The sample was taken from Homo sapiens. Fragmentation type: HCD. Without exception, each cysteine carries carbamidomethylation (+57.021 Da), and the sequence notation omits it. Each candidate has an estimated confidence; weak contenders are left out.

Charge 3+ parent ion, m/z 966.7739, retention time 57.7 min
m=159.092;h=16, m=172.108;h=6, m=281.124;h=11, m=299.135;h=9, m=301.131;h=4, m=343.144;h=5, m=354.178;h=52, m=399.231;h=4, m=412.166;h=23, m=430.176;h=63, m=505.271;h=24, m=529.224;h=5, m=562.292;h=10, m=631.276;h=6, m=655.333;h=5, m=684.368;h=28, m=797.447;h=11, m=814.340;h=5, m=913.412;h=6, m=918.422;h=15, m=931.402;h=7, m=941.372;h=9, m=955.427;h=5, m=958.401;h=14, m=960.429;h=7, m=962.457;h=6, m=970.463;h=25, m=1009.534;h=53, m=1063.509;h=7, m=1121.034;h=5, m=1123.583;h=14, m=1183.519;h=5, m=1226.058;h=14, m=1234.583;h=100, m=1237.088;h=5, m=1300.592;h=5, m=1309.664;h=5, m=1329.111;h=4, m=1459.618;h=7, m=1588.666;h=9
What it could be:
1) SGPGMPMNWPQFEEWNPDLPHTTTK at M+1 90%
Calculated monoisotopic mass: 2896.2949 Da
Neutral mass: 2897.300 Da (M+1 peak)
Matched peaks: 159.09 is imm(W), 281.12 is b4-H2O, 299.14 is b4, 301.13 is int NW, 343.14 is int PMN, 399.23 is y7++, 412.17 is b5-H2O, 430.18 is b5, 505.27 is y9++, 529.22 is int PMNW, 562.29 is y10++, 631.28 is int PQFEE, 655.33 is y11++, 684.37 is y6, 797.45 is y7, 913.41 is y15-NH3++, 918.42 is y23+++, 941.37 is b9-NH3, 958.40 is b9, 960.43 is prec-H2O+++, 970.46 is y16++, 1009.53 is y9, 1063.51 is y17++, 1123.58 is y10, 1183.52 is b11, 1226.06 is y20-NH3++, 1234.58 is y20++, 1309.66 is y11, 1459.62 is b13, 1588.67 is b14